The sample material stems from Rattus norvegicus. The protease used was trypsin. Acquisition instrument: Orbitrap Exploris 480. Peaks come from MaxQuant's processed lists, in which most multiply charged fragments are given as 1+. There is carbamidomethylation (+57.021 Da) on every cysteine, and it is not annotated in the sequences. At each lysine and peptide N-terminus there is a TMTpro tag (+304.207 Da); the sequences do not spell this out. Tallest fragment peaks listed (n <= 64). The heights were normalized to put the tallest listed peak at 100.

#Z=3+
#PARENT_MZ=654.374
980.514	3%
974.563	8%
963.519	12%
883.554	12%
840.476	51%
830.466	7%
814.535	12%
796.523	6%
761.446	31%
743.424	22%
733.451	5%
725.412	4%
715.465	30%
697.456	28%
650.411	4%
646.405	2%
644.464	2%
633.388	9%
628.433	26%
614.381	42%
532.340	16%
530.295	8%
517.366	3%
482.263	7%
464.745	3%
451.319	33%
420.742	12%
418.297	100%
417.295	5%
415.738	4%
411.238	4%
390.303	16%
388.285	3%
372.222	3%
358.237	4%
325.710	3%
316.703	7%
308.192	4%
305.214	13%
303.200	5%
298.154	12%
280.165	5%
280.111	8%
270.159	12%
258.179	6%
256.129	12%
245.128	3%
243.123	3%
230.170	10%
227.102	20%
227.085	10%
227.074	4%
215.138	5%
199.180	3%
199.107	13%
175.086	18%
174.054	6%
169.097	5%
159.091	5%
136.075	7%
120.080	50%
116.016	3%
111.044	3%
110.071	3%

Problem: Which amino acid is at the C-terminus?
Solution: K (lysine).

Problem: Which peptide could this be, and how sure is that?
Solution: IPLSVCFPEYK
How sure: 99%

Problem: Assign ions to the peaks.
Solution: 418.297 is b(1); 840.476 is y(4); 120.080 is F immonium; 614.381 is y(2); 451.319 is y(1); 715.465 is b(4); 697.456 is b(4)-H2O; 628.433 is b(3); 743.424 is y(3); 227.102 is int(PE); 390.303 is a(1); 199.107 is int(PE-CO); 305.214 is whole tag; 420.742 is y(4)^2; 814.535 is b(5); 974.563 is b(6); 136.075 is Y immonium; 796.523 is b(5)-H2O; 725.412 is y(3)-H2O; 245.128 is int(FP)

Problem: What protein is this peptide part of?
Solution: Guanine nucleotide-binding protein G(z) subunit alpha (Gnaz, P19627), residues 282 to 292.

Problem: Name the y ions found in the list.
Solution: y1, y2, y3 and y4.

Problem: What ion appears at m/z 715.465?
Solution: m/z 715.465 is identified as b(4), representing the first 4 residues (IPLS), charge 1+.

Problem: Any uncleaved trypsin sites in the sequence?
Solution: Zero missed sites.